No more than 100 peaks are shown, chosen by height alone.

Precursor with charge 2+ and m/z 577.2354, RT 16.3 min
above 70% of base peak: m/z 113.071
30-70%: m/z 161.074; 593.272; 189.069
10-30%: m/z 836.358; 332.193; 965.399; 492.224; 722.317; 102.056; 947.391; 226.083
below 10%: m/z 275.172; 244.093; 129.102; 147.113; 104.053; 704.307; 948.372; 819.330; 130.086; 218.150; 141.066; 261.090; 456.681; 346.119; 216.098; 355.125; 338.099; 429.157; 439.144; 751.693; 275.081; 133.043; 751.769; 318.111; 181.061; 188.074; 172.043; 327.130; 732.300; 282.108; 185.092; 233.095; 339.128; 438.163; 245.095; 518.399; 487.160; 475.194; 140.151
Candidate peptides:
* GMENETC[+57.0215]GGAK, probability 0.99
Modifications: carbamidomethylation on C7
Formula: C43H72N14O19S2
Backbone bonds with an ion: 9 of 10
Neutral mass: 1152.456 Da
Stretches of unproven order: G1-M2
What each peak is: 102.056 E immonium, 104.053 M immonium, 129.102 y1-H2O+, 130.086 y1-NH3+, 133.043 C(cam) immonium, 147.113 y1+, 161.074 a2+, 189.069 b2+, 216.098 int(EN-CO), 218.150 y2+, 226.083 int(EN-H2O), 233.095 int(ME-CO), 244.093 int(EN), 245.095 int(EN) isotope, 261.090 int(ME), 275.081 int(C[+57.0215]GG), 275.172 y3+, 318.111 b3+, 332.193 y4+, 346.119 int(C[+57.0215]GGA), 475.194 y5-NH3+, 492.224 y5+, 593.272 y6+, 704.307 y7-H2O+, 722.317 y7+, 819.330 y8-NH3+, 836.358 y8+, 947.391 y9-H2O+, 948.372 y9-NH3+, 965.399 y9+

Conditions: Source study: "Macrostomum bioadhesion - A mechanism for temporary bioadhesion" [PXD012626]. Organism(s): Macrostomum lignano. Experimental condition: strain: DV1; material: tail tissue; extract: deglycosylated. Digestion of the proteins employed trypsin. Spectra from Q Exactive, fragmentation method HCD.